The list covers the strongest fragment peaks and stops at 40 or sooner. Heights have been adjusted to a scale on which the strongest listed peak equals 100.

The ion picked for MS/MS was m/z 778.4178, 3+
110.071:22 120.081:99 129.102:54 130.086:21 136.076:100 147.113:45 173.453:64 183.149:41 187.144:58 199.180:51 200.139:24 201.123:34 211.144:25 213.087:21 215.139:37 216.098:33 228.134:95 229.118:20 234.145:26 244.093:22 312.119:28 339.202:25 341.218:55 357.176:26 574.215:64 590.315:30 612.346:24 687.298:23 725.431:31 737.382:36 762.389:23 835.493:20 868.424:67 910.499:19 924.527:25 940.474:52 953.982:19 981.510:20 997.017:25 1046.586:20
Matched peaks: 147.113: y1 +K; 1046.586: y10; 762.389: y14(2+); 940.474: y17(2+) +NEI; 997.017: y18(2+) +I; 228.134: b2 +IN; 341.218: b3 +L; 129.102: y1-18; 130.086: y1-17; 200.139: a2; 357.176: int INE; 120.081: immonium F
Candidates:
1) INLINEITNDFGSIQSALKDK	probable
Chemical formula: C102H169N27O35
Calculated mass: 2332.2274 Da
Precursor mass error: +1.8 ppm
Explained intensity: 35%
Bond coverage: 6 of 20
Source protein: DUF86 domain-containing protein (SMUL_2121, A0AA86DZZ7)
Taxon: Sulfurospirillum multivorans

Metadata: Species in the dataset: Sulfurospirillum multivorans and Sulfurospirillum cavolei NBRC 109482. The sample: material: cells; extract: crude extract, short SDS gel cleanup. Digestion enzyme: trypsin. Fragmentation: HCD; instrument: Orbitrap Fusion.